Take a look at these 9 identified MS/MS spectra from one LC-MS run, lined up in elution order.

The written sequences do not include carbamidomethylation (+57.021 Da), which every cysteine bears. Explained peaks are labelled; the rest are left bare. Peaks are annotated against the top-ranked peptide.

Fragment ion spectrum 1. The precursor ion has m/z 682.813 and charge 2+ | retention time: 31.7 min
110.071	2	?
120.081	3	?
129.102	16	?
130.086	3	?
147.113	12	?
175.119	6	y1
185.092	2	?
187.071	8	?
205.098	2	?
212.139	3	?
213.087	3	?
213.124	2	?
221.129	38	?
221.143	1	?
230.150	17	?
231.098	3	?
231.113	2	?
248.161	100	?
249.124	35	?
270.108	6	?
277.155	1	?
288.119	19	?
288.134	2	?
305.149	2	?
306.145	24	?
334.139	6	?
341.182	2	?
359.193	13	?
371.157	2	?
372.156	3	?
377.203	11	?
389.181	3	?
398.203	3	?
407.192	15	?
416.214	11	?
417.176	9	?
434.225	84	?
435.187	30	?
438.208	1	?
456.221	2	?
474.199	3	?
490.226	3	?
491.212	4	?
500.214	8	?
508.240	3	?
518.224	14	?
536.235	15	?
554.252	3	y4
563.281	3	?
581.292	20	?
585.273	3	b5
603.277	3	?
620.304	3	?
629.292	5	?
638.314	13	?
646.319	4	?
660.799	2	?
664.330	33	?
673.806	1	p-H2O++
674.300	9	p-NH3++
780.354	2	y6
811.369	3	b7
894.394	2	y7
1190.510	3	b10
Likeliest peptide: RNAENPEYTDR (very likely)
PTMs: none | Bonds covered: 4 of 10 | Order taken from the database: R1-E4, P6-E7, Y8-D10

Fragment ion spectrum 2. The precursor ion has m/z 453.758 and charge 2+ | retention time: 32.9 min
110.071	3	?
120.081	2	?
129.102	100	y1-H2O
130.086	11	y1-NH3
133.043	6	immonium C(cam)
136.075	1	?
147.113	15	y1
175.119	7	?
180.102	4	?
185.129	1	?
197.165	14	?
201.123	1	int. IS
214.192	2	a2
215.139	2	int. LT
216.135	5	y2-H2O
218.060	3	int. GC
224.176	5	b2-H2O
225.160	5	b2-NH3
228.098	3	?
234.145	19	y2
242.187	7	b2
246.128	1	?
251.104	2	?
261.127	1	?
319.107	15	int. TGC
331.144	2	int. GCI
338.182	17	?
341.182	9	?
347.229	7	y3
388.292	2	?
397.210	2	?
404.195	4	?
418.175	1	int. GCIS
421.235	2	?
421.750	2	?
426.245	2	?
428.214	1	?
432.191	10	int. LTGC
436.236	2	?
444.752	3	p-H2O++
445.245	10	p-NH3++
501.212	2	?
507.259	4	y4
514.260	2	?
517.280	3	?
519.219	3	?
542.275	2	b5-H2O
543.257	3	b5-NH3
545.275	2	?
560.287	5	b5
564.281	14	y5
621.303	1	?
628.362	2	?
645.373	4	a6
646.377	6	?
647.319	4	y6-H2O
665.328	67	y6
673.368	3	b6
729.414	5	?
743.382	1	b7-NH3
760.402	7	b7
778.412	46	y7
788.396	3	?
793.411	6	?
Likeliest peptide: KLTGCISK (near certain)
PTMs: only the fixed ones | Bonds covered: 7 of 7 | Order taken from the database: none

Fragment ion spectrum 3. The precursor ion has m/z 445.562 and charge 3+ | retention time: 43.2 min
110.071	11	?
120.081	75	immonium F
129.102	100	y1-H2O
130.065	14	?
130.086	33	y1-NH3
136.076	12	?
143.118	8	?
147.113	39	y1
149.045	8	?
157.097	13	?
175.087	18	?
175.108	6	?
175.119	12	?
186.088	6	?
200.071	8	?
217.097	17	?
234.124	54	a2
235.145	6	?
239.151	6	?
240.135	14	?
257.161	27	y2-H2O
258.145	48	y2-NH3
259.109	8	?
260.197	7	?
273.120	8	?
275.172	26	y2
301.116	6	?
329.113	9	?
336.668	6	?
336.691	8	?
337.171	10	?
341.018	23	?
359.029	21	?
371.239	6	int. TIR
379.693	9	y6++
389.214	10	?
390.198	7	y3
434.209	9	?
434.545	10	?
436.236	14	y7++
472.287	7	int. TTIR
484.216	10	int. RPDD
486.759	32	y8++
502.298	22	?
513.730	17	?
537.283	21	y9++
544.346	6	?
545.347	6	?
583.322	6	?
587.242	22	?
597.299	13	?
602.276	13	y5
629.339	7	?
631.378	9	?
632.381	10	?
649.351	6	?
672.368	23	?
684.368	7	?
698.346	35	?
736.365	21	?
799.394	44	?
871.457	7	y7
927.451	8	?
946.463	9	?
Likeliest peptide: NFTTIRPDDQK (near certain)
PTMs: none | Bonds covered: 8 of 10 | Order taken from the database: N1-F2, P7-D8

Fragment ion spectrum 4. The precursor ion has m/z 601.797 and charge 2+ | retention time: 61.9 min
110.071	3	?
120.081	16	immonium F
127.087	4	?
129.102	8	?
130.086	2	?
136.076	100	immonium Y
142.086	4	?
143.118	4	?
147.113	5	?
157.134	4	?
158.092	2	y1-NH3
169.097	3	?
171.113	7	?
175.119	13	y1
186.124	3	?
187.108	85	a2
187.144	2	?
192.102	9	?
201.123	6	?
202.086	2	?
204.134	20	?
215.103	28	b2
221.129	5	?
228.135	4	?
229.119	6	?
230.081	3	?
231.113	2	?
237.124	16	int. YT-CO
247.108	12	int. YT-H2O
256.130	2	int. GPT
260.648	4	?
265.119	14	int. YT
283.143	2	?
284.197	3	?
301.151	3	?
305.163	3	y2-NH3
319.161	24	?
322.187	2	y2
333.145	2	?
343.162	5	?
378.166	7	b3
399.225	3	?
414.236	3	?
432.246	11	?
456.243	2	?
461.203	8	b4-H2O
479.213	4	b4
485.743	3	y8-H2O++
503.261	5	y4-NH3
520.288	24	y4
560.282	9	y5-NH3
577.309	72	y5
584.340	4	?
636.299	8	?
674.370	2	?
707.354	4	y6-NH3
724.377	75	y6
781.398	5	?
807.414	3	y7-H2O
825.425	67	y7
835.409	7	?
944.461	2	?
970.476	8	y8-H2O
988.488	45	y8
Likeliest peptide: DVYTFGPTFR (near certain)
PTMs: none | Bonds covered: 7 of 9 | Order taken from the database: D1-V2, P7-T8

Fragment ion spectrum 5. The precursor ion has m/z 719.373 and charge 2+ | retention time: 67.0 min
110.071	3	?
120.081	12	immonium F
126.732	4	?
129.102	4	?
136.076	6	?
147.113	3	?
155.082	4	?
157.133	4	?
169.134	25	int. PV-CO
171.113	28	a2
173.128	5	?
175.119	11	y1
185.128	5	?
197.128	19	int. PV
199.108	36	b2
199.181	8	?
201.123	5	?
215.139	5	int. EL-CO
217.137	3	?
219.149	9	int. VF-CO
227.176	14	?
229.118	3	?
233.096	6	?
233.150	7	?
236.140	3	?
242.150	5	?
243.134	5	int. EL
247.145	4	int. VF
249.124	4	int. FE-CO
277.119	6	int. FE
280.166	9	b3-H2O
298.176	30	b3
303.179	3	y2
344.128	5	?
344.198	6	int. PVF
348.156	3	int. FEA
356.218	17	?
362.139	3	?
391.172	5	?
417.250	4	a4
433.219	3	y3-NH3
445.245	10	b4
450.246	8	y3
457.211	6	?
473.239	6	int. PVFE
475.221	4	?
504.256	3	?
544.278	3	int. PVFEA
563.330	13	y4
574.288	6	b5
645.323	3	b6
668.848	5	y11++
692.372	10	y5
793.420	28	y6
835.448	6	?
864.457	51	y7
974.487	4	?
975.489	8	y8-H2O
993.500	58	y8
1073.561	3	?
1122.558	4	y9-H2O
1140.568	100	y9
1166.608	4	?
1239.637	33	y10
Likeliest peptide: TPVFEATELFQR (near certain)
PTMs: none | Bonds covered: 11 of 11 | Order taken from the database: none

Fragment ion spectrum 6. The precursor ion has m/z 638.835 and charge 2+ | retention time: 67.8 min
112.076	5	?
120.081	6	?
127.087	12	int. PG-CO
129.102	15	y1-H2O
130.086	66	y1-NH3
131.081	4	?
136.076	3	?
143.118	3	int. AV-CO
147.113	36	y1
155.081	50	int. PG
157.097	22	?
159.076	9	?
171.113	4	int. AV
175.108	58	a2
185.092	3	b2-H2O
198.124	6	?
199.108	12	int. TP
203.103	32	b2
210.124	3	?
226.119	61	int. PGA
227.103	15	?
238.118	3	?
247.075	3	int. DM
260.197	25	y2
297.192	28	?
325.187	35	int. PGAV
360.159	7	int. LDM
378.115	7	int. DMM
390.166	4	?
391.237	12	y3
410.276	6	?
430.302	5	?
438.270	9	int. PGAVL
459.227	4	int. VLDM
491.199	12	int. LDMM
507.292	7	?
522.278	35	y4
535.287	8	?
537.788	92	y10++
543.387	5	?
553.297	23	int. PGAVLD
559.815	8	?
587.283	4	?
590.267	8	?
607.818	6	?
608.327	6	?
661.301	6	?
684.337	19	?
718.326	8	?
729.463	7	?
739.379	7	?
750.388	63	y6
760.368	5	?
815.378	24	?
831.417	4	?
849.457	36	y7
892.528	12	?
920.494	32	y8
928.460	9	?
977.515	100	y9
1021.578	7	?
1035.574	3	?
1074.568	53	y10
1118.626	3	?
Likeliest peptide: TTPGAVLDMMIK (near certain)
PTMs: none | Bonds covered: 9 of 11 | Order taken from the database: L7-D8

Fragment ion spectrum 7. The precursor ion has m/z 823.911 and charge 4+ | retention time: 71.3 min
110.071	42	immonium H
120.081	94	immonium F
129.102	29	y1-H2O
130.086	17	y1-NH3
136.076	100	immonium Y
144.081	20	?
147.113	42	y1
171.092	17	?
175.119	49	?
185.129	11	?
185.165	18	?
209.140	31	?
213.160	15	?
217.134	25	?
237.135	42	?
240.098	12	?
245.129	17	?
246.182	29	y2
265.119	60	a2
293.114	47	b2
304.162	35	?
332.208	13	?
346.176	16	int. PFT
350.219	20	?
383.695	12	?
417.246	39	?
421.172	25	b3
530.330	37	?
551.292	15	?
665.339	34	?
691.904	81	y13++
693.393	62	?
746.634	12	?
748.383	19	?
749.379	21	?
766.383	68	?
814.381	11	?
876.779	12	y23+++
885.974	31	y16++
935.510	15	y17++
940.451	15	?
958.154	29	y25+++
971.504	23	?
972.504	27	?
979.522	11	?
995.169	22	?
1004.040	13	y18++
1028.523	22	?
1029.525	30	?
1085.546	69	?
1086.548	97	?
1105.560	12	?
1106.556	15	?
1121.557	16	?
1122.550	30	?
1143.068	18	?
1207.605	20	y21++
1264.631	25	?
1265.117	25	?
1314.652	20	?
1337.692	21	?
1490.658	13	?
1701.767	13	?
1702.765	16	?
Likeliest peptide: YEQPFTLEDYHVWSDPLRGELDSVAVVK (very likely)
PTMs: none | Bonds covered: 10 of 27 | Order taken from the database: Y1-E2, P4-F5, T6-L7, E8-Y10, W13-D15, P16-V26

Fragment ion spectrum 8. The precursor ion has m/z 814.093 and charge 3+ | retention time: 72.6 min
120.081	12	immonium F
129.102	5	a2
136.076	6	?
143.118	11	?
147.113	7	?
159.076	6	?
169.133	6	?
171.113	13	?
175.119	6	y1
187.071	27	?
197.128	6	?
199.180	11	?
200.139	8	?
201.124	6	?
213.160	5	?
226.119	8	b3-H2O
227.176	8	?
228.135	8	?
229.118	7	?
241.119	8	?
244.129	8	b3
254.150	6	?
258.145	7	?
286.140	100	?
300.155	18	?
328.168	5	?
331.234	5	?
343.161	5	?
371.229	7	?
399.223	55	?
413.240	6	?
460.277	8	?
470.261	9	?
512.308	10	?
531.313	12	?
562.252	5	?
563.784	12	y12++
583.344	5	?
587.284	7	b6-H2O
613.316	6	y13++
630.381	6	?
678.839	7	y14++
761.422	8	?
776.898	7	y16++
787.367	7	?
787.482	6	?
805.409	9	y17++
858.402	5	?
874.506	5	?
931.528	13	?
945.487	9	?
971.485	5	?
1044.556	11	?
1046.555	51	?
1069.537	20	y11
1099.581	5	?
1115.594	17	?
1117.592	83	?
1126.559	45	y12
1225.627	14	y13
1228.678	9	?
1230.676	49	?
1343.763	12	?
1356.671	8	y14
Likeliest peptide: VGSVFDLLGPVMVGPSSSHTAGAVR (very likely)
PTMs: none | Bonds covered: 8 of 24 | Order taken from the database: V1-S3, V4-L8, P10-V11, P15-V24

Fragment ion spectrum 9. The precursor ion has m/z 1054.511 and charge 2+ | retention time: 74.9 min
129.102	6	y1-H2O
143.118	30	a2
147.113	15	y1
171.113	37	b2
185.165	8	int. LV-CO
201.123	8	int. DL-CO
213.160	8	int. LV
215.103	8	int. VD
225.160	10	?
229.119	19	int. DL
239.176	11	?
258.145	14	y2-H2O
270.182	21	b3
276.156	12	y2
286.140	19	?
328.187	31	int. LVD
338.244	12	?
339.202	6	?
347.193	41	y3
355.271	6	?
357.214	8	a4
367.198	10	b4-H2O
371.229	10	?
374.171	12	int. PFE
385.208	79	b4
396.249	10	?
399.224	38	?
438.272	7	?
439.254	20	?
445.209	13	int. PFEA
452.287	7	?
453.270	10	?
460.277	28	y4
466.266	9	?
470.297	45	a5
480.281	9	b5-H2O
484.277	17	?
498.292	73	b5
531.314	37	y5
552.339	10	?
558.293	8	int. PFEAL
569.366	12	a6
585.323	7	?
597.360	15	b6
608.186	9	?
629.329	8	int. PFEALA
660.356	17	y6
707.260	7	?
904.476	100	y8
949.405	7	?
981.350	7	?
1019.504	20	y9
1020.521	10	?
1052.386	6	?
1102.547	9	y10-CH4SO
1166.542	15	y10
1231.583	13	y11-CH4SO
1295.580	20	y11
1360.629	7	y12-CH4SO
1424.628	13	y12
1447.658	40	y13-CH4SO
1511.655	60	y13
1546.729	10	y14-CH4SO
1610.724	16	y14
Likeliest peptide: GLVDLVSEEM[Oxidation]DPFEALAEK (near certain)
PTMs: oxidation on M10 | Bonds covered: 16 of 18 | Order taken from the database: G1-L2, P12-F13

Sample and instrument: This one is from Dehalobacter restrictus. Digestion protease: trypsin. For these measurements the instrument was Orbitrap Exploris 480 and fragmentation was done by HCD.